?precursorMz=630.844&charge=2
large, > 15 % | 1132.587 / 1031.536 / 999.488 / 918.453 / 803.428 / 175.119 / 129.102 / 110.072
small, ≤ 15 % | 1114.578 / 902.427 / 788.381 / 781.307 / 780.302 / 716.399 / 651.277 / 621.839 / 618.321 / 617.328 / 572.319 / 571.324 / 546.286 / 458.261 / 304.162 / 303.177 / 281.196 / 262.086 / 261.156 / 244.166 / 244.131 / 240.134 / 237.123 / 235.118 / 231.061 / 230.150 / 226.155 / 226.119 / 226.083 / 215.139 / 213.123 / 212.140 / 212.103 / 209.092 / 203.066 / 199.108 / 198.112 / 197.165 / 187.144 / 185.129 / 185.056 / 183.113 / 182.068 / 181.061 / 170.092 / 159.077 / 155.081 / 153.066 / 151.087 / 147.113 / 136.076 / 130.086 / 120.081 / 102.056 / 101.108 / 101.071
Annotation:
  175.119 y1+ +R
  304.162 y2+ +E
  546.286 y3+ +K[Glutaryl]
  617.328 y4+ +A
  716.399 y5+ +V
  803.428 y6+ +S
  918.453 y7+ +D
  1031.536 y8+ +L
  1132.587 y9+ +T
  230.150 b2+ +KT
  458.261 b4+ +LD
  1114.578 y9-H2O+
  212.140 b2-H2O+
  213.123 b2-NH3+
  101.108 a1+
  621.839 prec-H2O++
  102.056 immonium E
Sequences that fit: {"KTLDSVAK[Glutaryl]ER": 0.90}
Mods: glutarylation on K8 | Calculated monoisotopic mass: 1259.6721 Da | Bonds covered: 9 of 9 | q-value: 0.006 | Source protein: Prelamin-A/C (LMNA, P02545) | Precursor neutral mass: 1259.673 Da | Stretches of unproven order: none

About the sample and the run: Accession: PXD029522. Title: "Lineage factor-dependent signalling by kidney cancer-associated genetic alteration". The biological source of the sample is Homo sapiens. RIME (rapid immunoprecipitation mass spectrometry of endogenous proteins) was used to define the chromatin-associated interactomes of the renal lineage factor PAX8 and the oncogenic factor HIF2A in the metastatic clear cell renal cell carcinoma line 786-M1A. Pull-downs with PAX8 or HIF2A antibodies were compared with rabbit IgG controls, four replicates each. Sample details: material: cells; health: clear cell renal cell carcinoma; treatment: anti-HIF2A pull-down. The protease used was trypsin. Acquired on Q Exactive with HCD.